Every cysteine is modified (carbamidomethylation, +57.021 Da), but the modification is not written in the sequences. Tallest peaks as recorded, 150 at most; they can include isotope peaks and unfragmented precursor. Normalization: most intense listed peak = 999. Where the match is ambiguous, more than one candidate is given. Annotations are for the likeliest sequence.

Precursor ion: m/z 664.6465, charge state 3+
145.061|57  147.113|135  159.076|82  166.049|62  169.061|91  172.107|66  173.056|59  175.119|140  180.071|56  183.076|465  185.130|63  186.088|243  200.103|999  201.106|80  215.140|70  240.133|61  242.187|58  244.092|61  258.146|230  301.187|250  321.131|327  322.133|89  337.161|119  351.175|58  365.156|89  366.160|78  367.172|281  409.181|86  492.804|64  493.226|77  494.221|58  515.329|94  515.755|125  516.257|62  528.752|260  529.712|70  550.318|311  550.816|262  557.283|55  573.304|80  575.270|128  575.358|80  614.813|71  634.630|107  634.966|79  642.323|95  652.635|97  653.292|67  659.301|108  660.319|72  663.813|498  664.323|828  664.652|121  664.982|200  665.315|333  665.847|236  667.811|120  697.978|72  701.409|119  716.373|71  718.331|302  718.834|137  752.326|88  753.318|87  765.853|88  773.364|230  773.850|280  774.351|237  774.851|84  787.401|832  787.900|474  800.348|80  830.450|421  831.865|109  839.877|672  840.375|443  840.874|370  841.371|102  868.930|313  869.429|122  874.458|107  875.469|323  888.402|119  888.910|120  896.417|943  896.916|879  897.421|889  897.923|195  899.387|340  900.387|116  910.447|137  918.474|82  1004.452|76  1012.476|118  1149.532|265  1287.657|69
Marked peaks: 175.119 is y1; 493.226 is y4; 752.326 is y6; 899.387 is y7; 1012.476 is y8; 1149.532 is y9; 575.270 is y9(2+); 667.811 is y11(2+); 718.331 is y12(2+); 839.877 is y14(2+); 896.417 is y15(2+); 200.103 is b2; 659.301 is y11-17(2+); 773.364 is y13-18(2+); 773.850 is y13-17(2+); 183.076 is b2-17; 172.107 is a2; 159.076 is internal TG; 186.088 is internal GQ; 244.092 is internal DQ; 201.106 is b2 13C; 718.834 is y12(2+) 13C; 774.351 is y13-17(2+) 13C; 774.851 is y13-17(2+) 13C2; 840.375 is y14(2+) 13C; 840.874 is y14(2+) 13C2; 841.371 is y14(2+) 13C3; 896.916 is y15(2+) 13C; 897.421 is y15(2+) 13C2; 897.923 is y15(2+) 13C3; 900.387 is y7 13C
Best candidate: AQLDQTGQHLFCVCGTR at M+1
How sure: 90%
Source protein: Transducin beta-like protein 3 (TBL3, Q12788)
Protein positions: 30-46
Species: Homo sapiens
Measured neutral mass: 1990.918 Da (M+1 peak)
Order taken from the database: A1-Q2, D4-Q5, G7-Q8, C12-V13, C14-T16

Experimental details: Sample species: Homo sapiens. Conditions of this sample: strain: U2OS; treatment: hydroxyurea; time: 2 h; extract: His10-SUMO-2 conjugate purification (denaturing). enzyme=trypsin. Acquired with HCD fragmentation.